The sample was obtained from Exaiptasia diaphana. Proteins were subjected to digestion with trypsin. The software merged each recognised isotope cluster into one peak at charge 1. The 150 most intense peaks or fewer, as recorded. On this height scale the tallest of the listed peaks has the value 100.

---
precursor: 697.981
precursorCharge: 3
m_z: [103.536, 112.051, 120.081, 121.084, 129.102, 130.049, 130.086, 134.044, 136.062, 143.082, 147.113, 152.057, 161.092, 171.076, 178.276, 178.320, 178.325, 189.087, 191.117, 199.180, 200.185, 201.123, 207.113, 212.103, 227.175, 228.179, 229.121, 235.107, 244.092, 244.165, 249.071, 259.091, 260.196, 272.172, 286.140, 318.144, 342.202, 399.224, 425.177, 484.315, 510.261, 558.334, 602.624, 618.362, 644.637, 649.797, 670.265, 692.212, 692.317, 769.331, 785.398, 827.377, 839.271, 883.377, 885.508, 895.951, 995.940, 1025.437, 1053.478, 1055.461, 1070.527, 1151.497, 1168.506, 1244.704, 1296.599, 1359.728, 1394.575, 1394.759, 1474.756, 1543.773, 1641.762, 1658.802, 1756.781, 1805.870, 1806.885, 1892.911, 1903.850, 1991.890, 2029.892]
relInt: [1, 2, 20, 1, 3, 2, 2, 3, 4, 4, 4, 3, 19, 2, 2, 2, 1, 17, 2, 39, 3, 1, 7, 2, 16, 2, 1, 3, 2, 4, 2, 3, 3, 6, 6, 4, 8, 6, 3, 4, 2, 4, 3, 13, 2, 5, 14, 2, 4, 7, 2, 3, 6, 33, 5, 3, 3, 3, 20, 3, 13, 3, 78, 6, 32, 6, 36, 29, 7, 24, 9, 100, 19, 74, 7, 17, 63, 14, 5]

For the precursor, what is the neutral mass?
2090.921 Da, obtained as 3 × (m/z − 1.00728).

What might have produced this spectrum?
TSFDS[Phospho]DDEVREIPNFIK [0.98]

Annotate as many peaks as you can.
  120.081 imm(F)
  121.084 imm(F) iso1
  129.102 y(1)-18
  130.086 y(1)-17
  147.113 y(1)
  161.092 a(2)
  171.076 b(2)-18
  189.087 b(2)
  207.113 int SF-28
  212.103 int PN
  235.107 int SF
  260.196 y(2)
  318.144 b(3)-18
  558.334 y(9)^2
  618.362 y(5)
  995.940 y(16)^2
  1244.704 y(10)
  1359.728 y(11)
  1474.756 y(12)
  1543.773 y(13)-98
  1641.762 y(13)
  1658.802 y(14)-98
  1756.781 y(14)
  1805.870 y(15)-98
  1806.885 y(15)-98 iso1
  1892.911 y(16)-98
  1903.850 y(15)

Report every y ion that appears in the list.
y1, y2, y5, y9, y10, y11, y12, y13, y14, y15 and y16.

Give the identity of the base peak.
m/z 1658.802 is identified as y(14)-98, representing the last 14 residues (DSDDEVREIPNFIK), charge 1+ after loss of phosphoric acid.

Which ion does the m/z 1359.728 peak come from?
The ion y(11) gives the peak at m/z 1359.728; it corresponds to the last 11 residues (DEVREIPNFIK), charge 1+.

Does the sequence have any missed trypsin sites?
The sequence shows 1: after R10.